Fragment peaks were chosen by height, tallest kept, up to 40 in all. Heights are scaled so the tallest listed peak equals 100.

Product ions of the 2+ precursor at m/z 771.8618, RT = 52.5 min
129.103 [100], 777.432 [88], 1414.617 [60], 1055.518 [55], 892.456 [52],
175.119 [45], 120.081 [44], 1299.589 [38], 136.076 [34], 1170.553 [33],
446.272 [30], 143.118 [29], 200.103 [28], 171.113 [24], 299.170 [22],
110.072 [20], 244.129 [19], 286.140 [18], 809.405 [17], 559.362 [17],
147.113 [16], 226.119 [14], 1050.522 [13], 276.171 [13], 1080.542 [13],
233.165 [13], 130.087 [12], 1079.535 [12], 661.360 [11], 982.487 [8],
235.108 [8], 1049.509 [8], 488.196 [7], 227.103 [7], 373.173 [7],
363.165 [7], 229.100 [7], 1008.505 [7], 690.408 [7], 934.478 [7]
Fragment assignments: 175.119 (y1+), 276.171 (y2+), 446.272 (y4+), 559.362 (y5+), 690.408 (y6+), 777.432 (y7+), 892.456 (y8+), 1055.518 (y9+), 1170.553 (y10+), 1299.589 (y11+), 1414.617 (y12+), 244.129 (b2+), 373.173 (b3+), 488.196 (b4+), 226.119 (b2-H2O+), 227.103 (b2-NH3+), 143.118 (int(LG-CO)), 171.113 (int(LG)), 136.076 (Imm-Y)
Hits: {"KDEDYDSMLGITR": "99%"}
Modifications: none; Calculated mass: 1541.7032 Da; Bond coverage: 11 of 12; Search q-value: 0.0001; Taxon: Arabidopsis thaliana; Measured neutral mass: 1541.709 Da

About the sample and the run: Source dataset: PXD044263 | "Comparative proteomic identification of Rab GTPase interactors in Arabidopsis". The biological source of the sample is Arabidopsis thaliana. Conditions of this sample: strain: Col-0; material: roots; treatment: naphthyl acetic acid; dose: 5 µM; time: 3 days after treatment (17 days growth); medium: 0.3x Murashige and Skoog, 1% sucrose, liquid; extract: anti-GFP co-immunoprecipitation of crosslinked microsomes. Proteins were cut into peptides with trypsin. The mass spectrometer was Q Exactive.